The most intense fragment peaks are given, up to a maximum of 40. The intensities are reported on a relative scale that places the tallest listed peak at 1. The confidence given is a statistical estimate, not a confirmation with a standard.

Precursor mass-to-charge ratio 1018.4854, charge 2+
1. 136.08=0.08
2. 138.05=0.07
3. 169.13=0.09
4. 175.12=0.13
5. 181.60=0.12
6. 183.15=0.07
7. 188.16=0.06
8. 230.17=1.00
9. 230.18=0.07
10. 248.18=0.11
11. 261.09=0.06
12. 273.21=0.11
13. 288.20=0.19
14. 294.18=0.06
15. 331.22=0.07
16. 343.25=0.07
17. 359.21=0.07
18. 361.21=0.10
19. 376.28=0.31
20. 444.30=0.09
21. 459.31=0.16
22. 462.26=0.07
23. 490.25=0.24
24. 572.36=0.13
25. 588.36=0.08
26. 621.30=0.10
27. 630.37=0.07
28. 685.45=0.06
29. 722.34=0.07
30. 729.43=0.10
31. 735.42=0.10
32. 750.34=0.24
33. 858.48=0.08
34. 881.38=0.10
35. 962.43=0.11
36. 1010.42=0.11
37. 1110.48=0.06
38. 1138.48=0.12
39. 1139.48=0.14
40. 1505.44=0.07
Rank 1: (tmt)-MEMEMEQVFEM(ox)K(tmt), very strong, 99%
Mods: a TMT 6/10/11-plex tag on the N-terminus, oxidation on M11 and a TMT 6/10/11-plex tag on K12 | Formula: C81[13C]8H144N16[15N]2O27S4 | Error: +1.1 ppm | Cleavages seen: 8 of 11 | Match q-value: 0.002 | Measured neutral mass: 2034.956 Da | Residues whose order the peaks leave open: V8-M11
Marked peaks: 230.17 = tag ion, 361.21 = b1, 376.28 = y1, 459.31 = y2-CH4SO, 462.26 = a2, 490.25 = b2, 588.36 = y3-CH4SO, 621.30 = b3, 722.34 = a4, 735.42 = y4-CH4SO, 750.34 = b4, 881.38 = b5, 1010.42 = b6, 1110.48 = a7, 1138.48 = b7, 1139.48 = b7+i

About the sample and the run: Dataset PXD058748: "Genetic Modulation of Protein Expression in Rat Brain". The sample analysed here came from Rattus norvegicus. The sample: material: whole brain. Enzyme used for proteolysis: trypsin. Instrument: Orbitrap Fusion; fragmentation: HCD.